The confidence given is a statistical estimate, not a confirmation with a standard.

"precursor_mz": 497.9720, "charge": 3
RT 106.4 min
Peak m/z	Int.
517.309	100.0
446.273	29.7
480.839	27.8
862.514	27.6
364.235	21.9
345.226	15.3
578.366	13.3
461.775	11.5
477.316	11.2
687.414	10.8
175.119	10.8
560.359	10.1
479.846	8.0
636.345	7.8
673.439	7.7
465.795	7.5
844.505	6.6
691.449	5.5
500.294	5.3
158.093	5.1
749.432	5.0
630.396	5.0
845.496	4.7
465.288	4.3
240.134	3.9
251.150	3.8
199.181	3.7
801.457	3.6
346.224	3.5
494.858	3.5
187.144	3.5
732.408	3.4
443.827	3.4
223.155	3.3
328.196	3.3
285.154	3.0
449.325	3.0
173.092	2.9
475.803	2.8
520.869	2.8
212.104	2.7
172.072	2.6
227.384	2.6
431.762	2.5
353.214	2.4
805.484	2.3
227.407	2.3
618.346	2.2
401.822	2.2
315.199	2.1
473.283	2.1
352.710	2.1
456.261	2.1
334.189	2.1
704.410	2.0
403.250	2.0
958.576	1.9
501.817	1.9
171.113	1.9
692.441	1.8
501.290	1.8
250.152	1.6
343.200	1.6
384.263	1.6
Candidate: LIHITINGIATGLR
ID confidence: confident
Modified residues: none; Molecular formula: C67H118N20O18; Theoretical neutral mass: 1490.8933 Da; Precursor error: +0.6 ppm; Share of listed intensity explained: 71%; Backbone bonds with an ion: 10 of 13; Source protein: Phosphoenolpyruvate carboxylase (ppc, Q04KL8); Protein positions: 882-895; Species: Streptococcus pneumoniae; Precursor neutral mass: 1490.894 Da; Stretches of unproven order: L1-H3, G12-L13
Fragment assignments: 158.093 (y1-NH3), 171.113 (int(GI)), 172.072 (int(NG)), 173.092 (int(AT)), 175.119 (y1), 199.181 (a2), 223.155 (int(IH-CO)), 250.152 (y5-H2O 2+), 251.150 (int(IH)), 285.154 (int(ING)), 328.196 (y3-NH3), 343.200 (int(GIAT)), 345.226 (y3), 346.224 (b6 2+), 364.235 (b3), 403.250 (b7 2+), 431.762 (b8 2+), 446.273 (y4), 449.325 (a4), 477.316 (b4), 517.309 (y5), 560.359 (b5-H2O), 578.366 (b5), 630.396 (y6), 673.439 (b6-H2O), 687.414 (y7), 691.449 (b6), 801.457 (y8), 805.484 (b7), 844.505 (b8-H2O), 845.496 (b8-NH3), 862.514 (b8), 958.576 (b9-NH3)

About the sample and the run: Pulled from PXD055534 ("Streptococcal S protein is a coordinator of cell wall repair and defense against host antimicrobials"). The sample under study is from Streptococcus pneumoniae D39. Conditions of this sample: strain: D39; material: cell lysate; medium: C+Y medium; time: exponential phase (OD600 0.2); extract: GFP-Trap pull-down. Digestion of the proteins employed trypsin. The instrument used was Orbitrap Exploris 480.